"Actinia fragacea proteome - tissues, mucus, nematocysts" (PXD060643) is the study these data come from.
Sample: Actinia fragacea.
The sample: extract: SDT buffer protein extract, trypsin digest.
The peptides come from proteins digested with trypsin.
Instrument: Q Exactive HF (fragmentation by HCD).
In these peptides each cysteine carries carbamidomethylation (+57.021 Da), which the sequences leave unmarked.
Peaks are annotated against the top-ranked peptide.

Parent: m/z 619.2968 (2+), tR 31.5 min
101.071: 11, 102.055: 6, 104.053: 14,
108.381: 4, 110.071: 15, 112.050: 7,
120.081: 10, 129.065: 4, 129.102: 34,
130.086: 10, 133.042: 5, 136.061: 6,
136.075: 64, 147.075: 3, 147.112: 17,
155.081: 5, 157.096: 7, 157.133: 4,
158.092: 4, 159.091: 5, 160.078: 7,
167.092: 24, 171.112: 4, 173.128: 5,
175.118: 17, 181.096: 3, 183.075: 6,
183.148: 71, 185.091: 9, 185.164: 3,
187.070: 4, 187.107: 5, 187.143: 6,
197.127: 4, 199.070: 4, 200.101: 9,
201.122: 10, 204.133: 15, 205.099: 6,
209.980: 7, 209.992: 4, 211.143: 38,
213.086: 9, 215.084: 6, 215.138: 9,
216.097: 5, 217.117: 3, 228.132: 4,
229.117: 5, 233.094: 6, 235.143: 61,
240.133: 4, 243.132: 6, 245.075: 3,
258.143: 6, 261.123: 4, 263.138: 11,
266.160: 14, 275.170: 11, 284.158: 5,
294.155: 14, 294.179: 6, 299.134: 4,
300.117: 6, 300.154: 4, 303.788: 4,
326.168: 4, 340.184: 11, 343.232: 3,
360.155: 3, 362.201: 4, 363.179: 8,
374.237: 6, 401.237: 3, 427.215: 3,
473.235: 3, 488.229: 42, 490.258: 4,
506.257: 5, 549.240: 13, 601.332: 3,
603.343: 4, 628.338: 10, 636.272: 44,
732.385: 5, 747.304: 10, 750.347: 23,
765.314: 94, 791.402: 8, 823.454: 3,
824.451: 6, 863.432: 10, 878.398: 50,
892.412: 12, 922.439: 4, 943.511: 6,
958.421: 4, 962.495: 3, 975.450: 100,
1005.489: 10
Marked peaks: 175.118: y_1 +R, 363.179: y_3 +GM, 549.240: y_5 +GE, 636.272: y_6 +S, 765.314: y_7 +E, 878.398: y_8 +L, 975.450: y_9 +P, 488.229: y_9²⁺, 263.138: b_2 +YV, 158.092: y_1-NH3, 747.304: y_7-H2O, 958.421: y_9-NH3, 235.143: a_2, 183.148: int. PL-CO, 187.070: int. GE, 197.127: int. VP, 211.143: int. PL, 215.138: int. LE-CO, 243.132: int. LE, 340.184: int. PLE, 427.215: int. PLES, 102.055: imm. E, 104.053: imm. M, 136.075: imm. Y
Shortlist:
1. YVPLESGEGMR | very strong, 99%
PTMs: none
Formula: C53H84N14O18S
Explained intensity: 56%
Cleavages seen: 7 of 10
Protein: Electron transfer flavoprotein-ubiquinone oxidoreductase (LOC116286884, A0A6P8H0X8)
Measured neutral mass: 1236.579 Da
Peptide ends: one end was not made by the enzyme